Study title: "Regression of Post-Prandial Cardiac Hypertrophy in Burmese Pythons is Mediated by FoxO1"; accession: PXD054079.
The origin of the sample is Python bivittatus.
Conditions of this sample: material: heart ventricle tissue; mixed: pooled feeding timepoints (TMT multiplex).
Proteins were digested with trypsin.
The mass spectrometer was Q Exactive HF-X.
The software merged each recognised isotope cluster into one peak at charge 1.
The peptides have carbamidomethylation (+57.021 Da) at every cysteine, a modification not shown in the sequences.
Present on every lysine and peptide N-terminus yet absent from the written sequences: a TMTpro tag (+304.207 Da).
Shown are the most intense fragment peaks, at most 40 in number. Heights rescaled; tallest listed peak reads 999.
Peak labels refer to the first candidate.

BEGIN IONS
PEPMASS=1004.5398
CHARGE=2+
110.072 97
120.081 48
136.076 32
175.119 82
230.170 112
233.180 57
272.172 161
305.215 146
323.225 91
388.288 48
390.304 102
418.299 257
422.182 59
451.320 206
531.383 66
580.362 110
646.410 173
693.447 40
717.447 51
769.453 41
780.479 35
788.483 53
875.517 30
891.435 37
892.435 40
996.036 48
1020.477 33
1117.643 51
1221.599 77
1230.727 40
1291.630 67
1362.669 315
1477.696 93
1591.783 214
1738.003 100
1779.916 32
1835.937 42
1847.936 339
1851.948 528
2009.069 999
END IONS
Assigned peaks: y_1+ +R at 175.119, y_3+ +SC at 422.182, y_7+ at 891.435, y_8+ +E at 1020.477, y_11+ +ASL at 1291.630, y_12+ +A at 1362.669, y_13+ +D at 1477.696, b_1+ +I at 418.299, b_2+ +L at 531.383, b_3+ +D at 646.410, b_4+ +A at 717.447, b_5+ +A at 788.483, b_6+ +S at 875.517, b_8+ +LE at 1117.643, b_9+ +L at 1230.727, a_1+ at 390.304, intact tag at 305.215, y_7+ isotope at 892.435
Rank 1: ILDAASLELLNESCR [very high]
Error: +1.0 ppm | Explained intensity: 33% | Backbone bonds with an ion: 11 of 14 | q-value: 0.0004 | Neutral mass: 2007.065 Da | Residues whose order the peaks leave open: L10-E12, S13-C14